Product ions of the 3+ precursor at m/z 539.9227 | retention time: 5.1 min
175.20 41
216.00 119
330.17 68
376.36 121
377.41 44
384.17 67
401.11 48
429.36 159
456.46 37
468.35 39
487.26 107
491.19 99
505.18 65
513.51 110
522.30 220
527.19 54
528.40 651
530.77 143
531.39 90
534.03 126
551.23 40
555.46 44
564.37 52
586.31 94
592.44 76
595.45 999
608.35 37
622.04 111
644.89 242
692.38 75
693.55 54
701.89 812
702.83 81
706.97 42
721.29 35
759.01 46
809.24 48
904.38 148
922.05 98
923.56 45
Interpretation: TNNVSEHEDTDK[TMT6plex] [0.99]
PTMs: a TMT 6/10/11-plex tag on K12 | Molecular formula: C62[13C]4H105N18[15N]O28 | Theoretical neutral mass: 1616.7481 Da | Matched intensity: 62%
Labelled peaks: {"376.36": "y1", "491.19": "y2", "592.44": "y3", "487.26": "y6++", "595.45": "y8++", "644.89": "y9++", "701.89": "y10++", "468.35": "y10+++", "759.01": "y11++", "216.00": "b2", "330.17": "b3", "429.36": "b4", "456.46": "b8++", "513.51": "b9++", "564.37": "b10++", "622.04": "b11++", "586.31": "y8-H2O++", "534.03": "p-H2O+++", "377.41": "y1 M+1"}

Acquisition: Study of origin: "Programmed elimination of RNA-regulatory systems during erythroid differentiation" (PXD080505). The study covers Homo sapiens and Mus musculus. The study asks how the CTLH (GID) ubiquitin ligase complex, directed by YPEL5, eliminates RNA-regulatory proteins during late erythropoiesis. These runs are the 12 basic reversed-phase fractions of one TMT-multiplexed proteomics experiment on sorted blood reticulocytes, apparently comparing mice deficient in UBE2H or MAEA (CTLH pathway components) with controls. Sample details: material: sorted blood reticulocytes; method: TMT multiplexed, SPS-MS3 with FAIMS; fraction: BPRP fraction 02. Proteins were digested with trypsin. Frag. method: CID. Expect fragment mass errors of up to 0.5 m/z.